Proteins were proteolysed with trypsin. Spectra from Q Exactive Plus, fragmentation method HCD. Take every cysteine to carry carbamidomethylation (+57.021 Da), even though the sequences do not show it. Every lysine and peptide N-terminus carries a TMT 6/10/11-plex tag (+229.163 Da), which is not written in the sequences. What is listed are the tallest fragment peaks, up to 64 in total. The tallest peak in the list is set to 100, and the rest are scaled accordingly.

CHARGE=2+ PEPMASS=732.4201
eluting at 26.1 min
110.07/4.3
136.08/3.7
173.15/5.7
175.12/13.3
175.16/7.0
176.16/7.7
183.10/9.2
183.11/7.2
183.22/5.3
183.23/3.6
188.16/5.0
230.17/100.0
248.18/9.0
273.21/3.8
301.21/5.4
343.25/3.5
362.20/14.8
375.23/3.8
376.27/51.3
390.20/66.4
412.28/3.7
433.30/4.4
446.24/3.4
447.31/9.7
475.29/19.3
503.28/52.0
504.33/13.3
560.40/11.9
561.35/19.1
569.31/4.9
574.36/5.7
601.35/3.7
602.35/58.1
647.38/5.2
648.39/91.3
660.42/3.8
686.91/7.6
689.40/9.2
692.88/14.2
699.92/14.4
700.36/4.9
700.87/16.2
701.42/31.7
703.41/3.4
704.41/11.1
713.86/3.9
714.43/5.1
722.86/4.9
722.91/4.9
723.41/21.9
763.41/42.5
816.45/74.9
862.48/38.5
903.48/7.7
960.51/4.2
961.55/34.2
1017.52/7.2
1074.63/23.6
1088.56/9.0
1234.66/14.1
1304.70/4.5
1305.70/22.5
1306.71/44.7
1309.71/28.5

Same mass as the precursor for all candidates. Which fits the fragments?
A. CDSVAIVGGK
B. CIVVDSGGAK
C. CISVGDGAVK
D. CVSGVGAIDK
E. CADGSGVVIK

B. Number of matched b and y ions: 5 for A, 17 for B, 7 for C, 4 for D and 4 for E.

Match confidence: 0.99
Explained peaks: tag ion 230.17; y(5) 648.39; b(5) 816.45; b(1) 390.20; b(3) 602.35; b(2) 503.28; y(1) 376.27; y(6) 763.41; y(7) 862.48; y(8) 961.55; b(4) 701.42; y(9) 1074.63; parent-H2O²⁺ 723.41; a(2) 475.29; y(4) 561.35; a(1) 362.20; y(3) 504.33; y(2) 447.31; b(9) 1088.56; b(6) 903.48; b(8) 1017.52; a(3) 574.36